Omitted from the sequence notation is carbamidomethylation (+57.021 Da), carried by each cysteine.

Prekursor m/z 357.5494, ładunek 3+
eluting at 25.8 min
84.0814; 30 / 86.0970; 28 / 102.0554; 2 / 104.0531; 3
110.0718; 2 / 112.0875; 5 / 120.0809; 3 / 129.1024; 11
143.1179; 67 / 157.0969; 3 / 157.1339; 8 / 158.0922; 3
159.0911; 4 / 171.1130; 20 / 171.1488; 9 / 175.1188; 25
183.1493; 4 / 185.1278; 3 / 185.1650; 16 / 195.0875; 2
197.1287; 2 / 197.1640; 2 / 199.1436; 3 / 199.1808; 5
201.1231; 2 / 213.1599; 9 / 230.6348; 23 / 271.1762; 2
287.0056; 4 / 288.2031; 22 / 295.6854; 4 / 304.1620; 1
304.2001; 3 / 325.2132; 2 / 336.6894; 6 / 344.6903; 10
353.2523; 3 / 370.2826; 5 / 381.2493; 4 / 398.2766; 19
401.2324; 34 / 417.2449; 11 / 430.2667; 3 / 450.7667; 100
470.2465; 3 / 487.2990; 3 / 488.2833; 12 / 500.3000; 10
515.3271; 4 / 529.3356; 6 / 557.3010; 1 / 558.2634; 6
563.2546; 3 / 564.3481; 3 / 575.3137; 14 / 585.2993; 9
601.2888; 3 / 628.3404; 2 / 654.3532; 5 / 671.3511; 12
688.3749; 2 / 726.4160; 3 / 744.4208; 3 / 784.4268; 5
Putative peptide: AVVLLDRER (confidence 99%)
Formula: C46H83N15O14; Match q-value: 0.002; Protein's organism: Frankia alni; Observed mass: 1069.626 Da; Residues the ladder does not order: L5-D6
Peak assignments: 175.1188 (y1), 304.1620 (y2), 230.6348 (y3^2), 688.3749 (y5), 344.6903 (y5^2), 401.2324 (y6^2), 450.7667 (y7^2), 500.3000 (y8^2), 171.1130 (b2), 158.0922 (y1-NH3), 558.2634 (y4-NH3), 671.3511 (y5-NH3), 784.4268 (y6-NH3), 143.1179 (a2), 171.1488 (int(VV-CO)), 185.1650 (int(VL-CO)), 199.1436 (int(VV)), 213.1599 (int(VL)), 86.0970 (imm. L/I), 102.0554 (imm. E), 112.0875 (imm. R-NH3)
Probably mixed in: KLGVPSAEIR [z=3] - 288.2031 (y2), 398.2766 (b4), 417.2449 (y3), 488.2833 (y4), 575.3137 (y5)

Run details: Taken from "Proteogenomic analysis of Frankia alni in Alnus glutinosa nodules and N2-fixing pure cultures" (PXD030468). Sampled organism(s): Frankia alni. Sample details: strain: ACN14a. For digestion, trypsin was used. Data were collected on Q Exactive HF.